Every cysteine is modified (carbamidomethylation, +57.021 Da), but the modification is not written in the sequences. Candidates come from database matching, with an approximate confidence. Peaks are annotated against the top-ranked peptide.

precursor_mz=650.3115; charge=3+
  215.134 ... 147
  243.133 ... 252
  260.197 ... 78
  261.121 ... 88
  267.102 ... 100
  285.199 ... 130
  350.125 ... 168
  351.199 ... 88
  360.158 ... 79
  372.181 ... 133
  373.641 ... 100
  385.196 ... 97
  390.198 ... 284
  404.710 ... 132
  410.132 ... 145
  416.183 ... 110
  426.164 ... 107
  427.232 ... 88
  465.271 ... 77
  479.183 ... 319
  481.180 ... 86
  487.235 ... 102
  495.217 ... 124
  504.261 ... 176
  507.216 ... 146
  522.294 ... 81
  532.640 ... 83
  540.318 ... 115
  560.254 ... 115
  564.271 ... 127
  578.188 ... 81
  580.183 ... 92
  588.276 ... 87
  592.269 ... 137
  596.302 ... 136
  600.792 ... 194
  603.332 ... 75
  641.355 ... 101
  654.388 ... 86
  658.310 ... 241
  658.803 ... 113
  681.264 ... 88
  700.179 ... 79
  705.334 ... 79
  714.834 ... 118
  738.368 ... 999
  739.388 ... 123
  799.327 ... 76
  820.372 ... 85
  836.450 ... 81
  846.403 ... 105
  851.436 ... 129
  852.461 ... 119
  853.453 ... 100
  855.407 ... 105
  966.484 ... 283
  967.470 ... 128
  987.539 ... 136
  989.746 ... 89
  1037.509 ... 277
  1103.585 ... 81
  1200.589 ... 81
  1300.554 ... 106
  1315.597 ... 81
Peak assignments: 260.197 (y2), 504.261 (y4), 738.368 (y6), 851.436 (y7), 966.484 (y8), 1037.509 (y9), 1200.589 (y10), 600.792 (y10²⁺), 1315.597 (y11), 658.310 (y11²⁺), 243.133 (b2), 390.198 (b3), 487.235 (y4-NH3), 592.269 (y10-NH3²⁺), 714.834 (y12-H2O²⁺), 372.181 (b3-H2O), 215.134 (a2), 360.158 (int. LMD), 410.132 (int. MDY), 479.183 (int. PHED), 495.217 (int. HEDI)
Rank 1: LEFLMDYADLPHEDIK
Reliability: 99%
Lower-ranked matches: none found
Chemical formula: C89H133N19O28S
Calculated monoisotopic mass: 1947.9288 Da
Intensity explained: 50%
Cleavages seen: 10 of 15
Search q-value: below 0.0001
Observed mass: 1947.913 Da
Order not fixed by the main ion series: L1-E2, L4-M5, P11-H12, E13-D14, I15-K16

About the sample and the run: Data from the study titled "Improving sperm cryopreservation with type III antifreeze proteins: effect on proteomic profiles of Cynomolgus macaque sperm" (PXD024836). Cleavage enzyme: trypsin. Tandem mass spectra were obtained on timsTOF Pro.